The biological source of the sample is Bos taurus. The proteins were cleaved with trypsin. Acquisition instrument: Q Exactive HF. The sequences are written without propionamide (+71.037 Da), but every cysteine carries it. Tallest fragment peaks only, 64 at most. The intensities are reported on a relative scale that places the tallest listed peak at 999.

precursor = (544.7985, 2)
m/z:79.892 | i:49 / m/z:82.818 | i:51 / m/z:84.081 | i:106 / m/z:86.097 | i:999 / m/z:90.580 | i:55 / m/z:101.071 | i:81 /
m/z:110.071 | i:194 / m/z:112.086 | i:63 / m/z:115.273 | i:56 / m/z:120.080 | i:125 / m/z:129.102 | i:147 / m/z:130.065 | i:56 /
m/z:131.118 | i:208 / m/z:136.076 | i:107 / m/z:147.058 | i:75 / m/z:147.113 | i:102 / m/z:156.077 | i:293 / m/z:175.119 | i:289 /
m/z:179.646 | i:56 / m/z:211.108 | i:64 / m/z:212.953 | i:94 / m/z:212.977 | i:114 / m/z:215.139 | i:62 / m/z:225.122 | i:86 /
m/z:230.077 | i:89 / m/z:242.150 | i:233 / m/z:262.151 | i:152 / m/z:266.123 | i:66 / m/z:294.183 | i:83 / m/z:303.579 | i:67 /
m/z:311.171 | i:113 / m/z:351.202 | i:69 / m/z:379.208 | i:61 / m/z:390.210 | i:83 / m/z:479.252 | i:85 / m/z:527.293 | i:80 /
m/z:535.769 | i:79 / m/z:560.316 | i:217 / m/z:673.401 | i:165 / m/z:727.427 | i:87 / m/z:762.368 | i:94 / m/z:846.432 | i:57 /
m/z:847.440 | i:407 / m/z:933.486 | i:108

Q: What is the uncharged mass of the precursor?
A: (m/z − 1.00728) × 2 = 1087.582 Da.

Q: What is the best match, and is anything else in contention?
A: LQCLGLQSR
Confidence: secure

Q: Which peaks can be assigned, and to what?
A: 175.119: y1, 262.151: y2, 390.210: y3, 560.316: y5, 673.401: y6, 847.440: y7, 242.150: b2, 479.252: y8-H2O^2+, 225.122: b2-NH3, 86.097: Imm-L/I, 101.071: Imm-Q, 112.086: Imm-R-NH3

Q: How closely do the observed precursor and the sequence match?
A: With a calculated m/z of 544.7977, the error comes to +1.5 ppm.